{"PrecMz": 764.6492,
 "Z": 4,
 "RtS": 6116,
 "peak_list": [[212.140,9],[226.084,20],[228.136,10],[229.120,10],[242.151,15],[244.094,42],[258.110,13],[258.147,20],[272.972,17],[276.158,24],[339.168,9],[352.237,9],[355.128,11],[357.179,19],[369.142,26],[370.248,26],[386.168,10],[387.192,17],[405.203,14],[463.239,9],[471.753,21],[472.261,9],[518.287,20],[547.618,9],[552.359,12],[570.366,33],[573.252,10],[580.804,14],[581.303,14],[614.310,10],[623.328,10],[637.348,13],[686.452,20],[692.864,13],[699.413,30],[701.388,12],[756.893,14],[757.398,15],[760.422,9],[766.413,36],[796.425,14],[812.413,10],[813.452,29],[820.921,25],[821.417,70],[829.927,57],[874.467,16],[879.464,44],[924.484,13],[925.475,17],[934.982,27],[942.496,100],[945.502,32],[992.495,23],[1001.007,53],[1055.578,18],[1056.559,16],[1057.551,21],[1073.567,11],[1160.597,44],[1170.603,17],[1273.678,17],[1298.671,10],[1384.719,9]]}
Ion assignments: 226.084 (int. EN-H2O), 228.136 (int. QV), 229.120 (int. LD), 242.151 (int. IQ), 244.094 (int. EN), 258.110 (int. QE), 258.147 (y2-H2O), 276.158 (y2), 339.168 (int. IEN-H2O), 352.237 (b3-H2O), 357.179 (int. IEN), 370.248 (b3), 386.168 (int. QEQ), 387.192 (y3-H2O), 405.203 (y3), 463.239 (b8-NH3^2), 471.753 (b8^2), 518.287 (y4), 552.359 (b5-H2O), 570.366 (b5), 580.804 (y10^2), 581.303 (y10^2 M+1), 637.348 (y11^2), 692.864 (y12-NH3^2), 699.413 (b6), 756.893 (y13-H2O^2), 757.398 (y13-H2O^2 M+1), 760.422 (y6), 796.425 (b7-NH3), 813.452 (b7), 820.921 (y14-H2O^2), 821.417 (y14-NH3^2), 829.927 (y14^2), 874.467 (y7), 879.464 (y15^2), 924.484 (b8-H2O), 925.475 (b8-NH3), 934.982 (y16-NH3^2), 942.496 (b8), 945.502 (y8), 992.495 (y17-NH3^2), 1001.007 (y17^2), 1055.578 (b9), 1057.551 (y18^2), 1073.567 (y9), 1160.597 (y10), 1170.603 (b10), 1273.678 (y11), 1298.671 (b11), 1384.719 (y12-NH3)
Possible peptides:
1. KIQSIENELDQVQEQLSQANNKLEEK: 0.99
Modifications: none
Molecular formula: C128H215N37O49
Share of listed intensity explained: 85%
Protein match: Putative tropomyosin (A0A4D5RAX6)
Taxon: Ixodes scapularis

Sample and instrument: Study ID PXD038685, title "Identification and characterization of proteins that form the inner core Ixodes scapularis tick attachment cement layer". Species in the dataset: Ixodes scapularis and Oryctolagus cuniculus. Experimental condition: extract: urea protein extract, trypsin digest. Peptides were produced with trypsin as the protease. The mass spectrometer was Q Exactive HF.